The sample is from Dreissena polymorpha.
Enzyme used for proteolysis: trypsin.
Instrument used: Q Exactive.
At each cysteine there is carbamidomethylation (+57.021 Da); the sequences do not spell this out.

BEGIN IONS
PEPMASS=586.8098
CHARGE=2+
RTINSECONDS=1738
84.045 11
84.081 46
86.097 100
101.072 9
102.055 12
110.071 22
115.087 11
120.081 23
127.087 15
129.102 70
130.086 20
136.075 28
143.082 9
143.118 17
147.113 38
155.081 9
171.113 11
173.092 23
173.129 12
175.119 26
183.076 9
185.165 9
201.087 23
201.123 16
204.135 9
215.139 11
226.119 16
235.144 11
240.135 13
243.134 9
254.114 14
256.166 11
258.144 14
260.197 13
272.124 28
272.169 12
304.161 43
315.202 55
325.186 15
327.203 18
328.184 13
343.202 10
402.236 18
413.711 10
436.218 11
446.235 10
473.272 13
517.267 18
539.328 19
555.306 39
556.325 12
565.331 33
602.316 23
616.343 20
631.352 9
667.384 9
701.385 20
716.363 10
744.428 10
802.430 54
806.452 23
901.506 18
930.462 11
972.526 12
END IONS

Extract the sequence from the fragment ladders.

The precursor's neutral mass is 1171.605 Da, given m/z 586.8098 and charge 2+.

For the y series, read from the C-terminus and start from water plus a proton (19.018):
y1 147.113: +128.095 = K
y3 315.202: +168.089 = tentatively A + P, order unknown
y4 402.236: +87.034 = S
y5 473.272: +71.036 = A
y6 602.316: +129.044 = E
y7 701.385: +99.069 = V
y8 802.430: +101.045 = T
y9 901.506: +99.076 = V
End of the y ladder to MH+: 271.11 = unidentified residues

With a proton (1.007) as the starting point, the b ladder from the N-terminus reads:
b2 201.087: +200.080 = tentatively A + E, order unknown
b3 272.124: +71.037 = A

What the steps support is {200.080}AVTVEAS{168.089}K; they leave the rest open.

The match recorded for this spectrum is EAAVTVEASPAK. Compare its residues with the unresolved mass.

The gap of 200.080 is EA, calculated 200.080.
The gap of 168.089 is PA, calculated 168.090.
The whole peptide comes to 1171.608 Da, against 1171.605 measured.

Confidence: 99%
Fragment assignments:
84.045,immonium E-H2O
84.081,immonium K-NH3
102.055,a(1)
129.102,y(1)-H2O
130.086,y(1)-NH3
147.113,y(1)
173.092,a(2)
183.076,b(2)-H2O
201.087,b(2)
201.123,y(2)-NH3
254.114,b(3)-H2O
272.124,b(3)
315.202,y(3)
402.236,y(4)
473.272,y(5)
602.316,y(6)
701.385,y(7)
802.430,y(8)
901.506,y(9)